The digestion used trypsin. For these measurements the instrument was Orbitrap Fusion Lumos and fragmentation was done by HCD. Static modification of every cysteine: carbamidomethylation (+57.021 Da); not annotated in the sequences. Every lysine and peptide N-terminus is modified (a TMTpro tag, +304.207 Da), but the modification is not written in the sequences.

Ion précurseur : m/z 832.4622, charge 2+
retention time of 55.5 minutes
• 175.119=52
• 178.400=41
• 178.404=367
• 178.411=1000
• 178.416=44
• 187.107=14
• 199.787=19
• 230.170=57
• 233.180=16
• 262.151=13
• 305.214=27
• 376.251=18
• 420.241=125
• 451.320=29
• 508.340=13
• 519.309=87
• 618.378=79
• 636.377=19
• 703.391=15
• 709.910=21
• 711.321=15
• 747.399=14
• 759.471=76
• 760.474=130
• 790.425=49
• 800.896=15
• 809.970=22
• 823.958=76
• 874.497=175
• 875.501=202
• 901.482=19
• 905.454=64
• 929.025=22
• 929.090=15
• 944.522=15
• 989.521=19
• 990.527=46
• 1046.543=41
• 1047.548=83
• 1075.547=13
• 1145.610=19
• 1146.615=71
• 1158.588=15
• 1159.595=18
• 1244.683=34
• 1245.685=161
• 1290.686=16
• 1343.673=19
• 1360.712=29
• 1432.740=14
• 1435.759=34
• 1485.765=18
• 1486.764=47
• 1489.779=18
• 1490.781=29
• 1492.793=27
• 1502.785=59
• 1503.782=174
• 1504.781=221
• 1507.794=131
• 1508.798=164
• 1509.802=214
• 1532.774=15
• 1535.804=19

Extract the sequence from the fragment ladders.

For the precursor at m/z 832.4622 in charge state 2+, the neutral mass is 1662.910 Da.

Stepping through the y ions from the C-terminus, beginning from water plus a proton (19.018):
y1 175.119: +156.101 = R
y2 262.151: +87.032 = S
y? 759.471: +497.320 = an unassigned stretch
y? 874.497: +115.026 = D
y? 989.521: +115.024 = a mass that would fit D
y? 1046.543: +57.022 = G
y? 1145.610: +99.067 = V
y? 1244.683: +99.073 = V
How far from the last y ion to MH+? 419.23 = D with the terminal +304.21

The b series is read from the N-terminus and starts from a proton (1.007):
b1 420.241: +419.234 = D with the terminal +304.21
b2 519.309: +99.068 = V
b3 618.378: +99.069 = V
b5 790.425: +172.047 = tentatively D + G, order unknown
b6 905.454: +115.029 = D
b8 1075.547: +170.093 = tentatively A + V, or G + L/I, order unknown

The complement of y 262.151 lies 327.23 from b 1075.547: an unassigned stretch

Sequence with mass gaps: DVVG[115.024]D[170.093][327.23]SR.

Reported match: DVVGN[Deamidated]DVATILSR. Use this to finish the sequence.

115.024: N[Deamidated], 115.027 by calculation
170.093: VA, 170.106 by calculation
327.23: TIL, 327.216 by calculation
Whole peptide: calculated 1662.911 Da, measured 1662.910.

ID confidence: very strong
Fragment matches: 175.12: y_1, 262.15: y_2, 759.47: y_7, 874.50: y_8, 989.52: y_9, 1046.54: y_10, 1145.61: y_11, 1244.68: y_12, 420.24: b_1, 519.31: b_2, 618.38: b_3, 790.43: b_5, 905.45: b_6, 1075.55: b_8, 1158.59: b_9-H2O, 305.21: whole tag, 1159.60: b_9-H2O M+1